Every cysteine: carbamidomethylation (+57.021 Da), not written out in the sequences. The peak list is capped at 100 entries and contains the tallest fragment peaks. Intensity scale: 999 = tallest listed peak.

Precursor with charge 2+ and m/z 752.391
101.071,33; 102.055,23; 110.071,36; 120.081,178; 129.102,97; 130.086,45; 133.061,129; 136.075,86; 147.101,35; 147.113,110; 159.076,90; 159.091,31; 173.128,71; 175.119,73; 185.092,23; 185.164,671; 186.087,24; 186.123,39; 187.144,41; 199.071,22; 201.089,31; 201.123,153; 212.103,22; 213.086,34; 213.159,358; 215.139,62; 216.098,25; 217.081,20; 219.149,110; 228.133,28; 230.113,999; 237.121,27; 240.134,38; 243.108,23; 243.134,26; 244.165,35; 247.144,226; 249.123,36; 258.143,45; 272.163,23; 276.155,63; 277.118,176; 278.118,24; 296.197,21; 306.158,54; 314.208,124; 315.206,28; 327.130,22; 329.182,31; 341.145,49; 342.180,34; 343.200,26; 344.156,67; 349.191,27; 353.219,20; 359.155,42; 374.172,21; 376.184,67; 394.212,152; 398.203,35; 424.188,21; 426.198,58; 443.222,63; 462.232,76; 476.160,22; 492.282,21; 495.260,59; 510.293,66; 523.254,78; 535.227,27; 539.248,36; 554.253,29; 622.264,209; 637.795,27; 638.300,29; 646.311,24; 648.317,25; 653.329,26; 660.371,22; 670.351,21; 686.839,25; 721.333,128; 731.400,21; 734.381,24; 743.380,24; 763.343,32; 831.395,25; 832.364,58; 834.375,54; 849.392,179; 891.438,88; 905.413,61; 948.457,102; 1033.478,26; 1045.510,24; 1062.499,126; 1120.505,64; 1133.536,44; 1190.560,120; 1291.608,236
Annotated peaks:
| m/z | ion |
|---|---|
| 147.113 | y_1 +K |
| 276.155 | y_2 +E |
| 462.232 | y_3 +W |
| 622.264 | y_4 +C |
| 721.333 | y_5 +V |
| 849.392 | y_6 +Q |
| 948.457 | y_7 +V |
| 1062.499 | y_8 +N |
| 1133.536 | y_9 +A |
| 1190.560 | y_10 +G |
| 1291.608 | y_11 +T |
| 646.311 | y_11²⁺ |
| 213.159 | b_2 +IV |
| 314.208 | b_3 +T |
| 129.102 | y_1-H2O |
| 130.086 | y_1-NH3 |
| 258.143 | y_2-H2O |
| 832.364 | y_6-NH3 |
| 637.795 | y_11-NH3²⁺ |
| 686.839 | y_12-H2O²⁺ |
| 296.197 | b_3-H2O |
| 353.219 | b_4-H2O |
| 185.164 | a_2 |
| 743.380 | prec-H2O²⁺ |
| 212.103 | int(TGA-H2O) |
| 230.113 | int(TGA) |
| 243.108 | int(GAN) |
| 329.182 | int(VTGA) |
| 344.156 | int(TGAN) |
| 476.160 | int(CWE) |
| 101.071 | imm Q |
| 102.055 | imm E |
| 159.091 | imm W |
| 638.300 | y_11-NH3²⁺ isotope |
Possible identities: {"IVTGANVQVCWEK": "high"}
Mods: only the fixed ones; Matched intensity: 55%; Backbone bonds with an ion: 11 of 12; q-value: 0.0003; Peptide ends: one end was not made by the enzyme; Order not fixed by the main ion series: I1-V2

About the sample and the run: Sample from Arabidopsis thaliana. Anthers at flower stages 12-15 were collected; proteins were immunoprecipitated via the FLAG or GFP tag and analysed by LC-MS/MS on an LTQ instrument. Sample conditions: material: anthers; time: flower stage 12-15; genotype: wild type; extract: anti-FLAG immunoprecipitation. Digestion was done with trypsin. The measurements used LTQ as the mass spectrometer and HCD for fragmentation.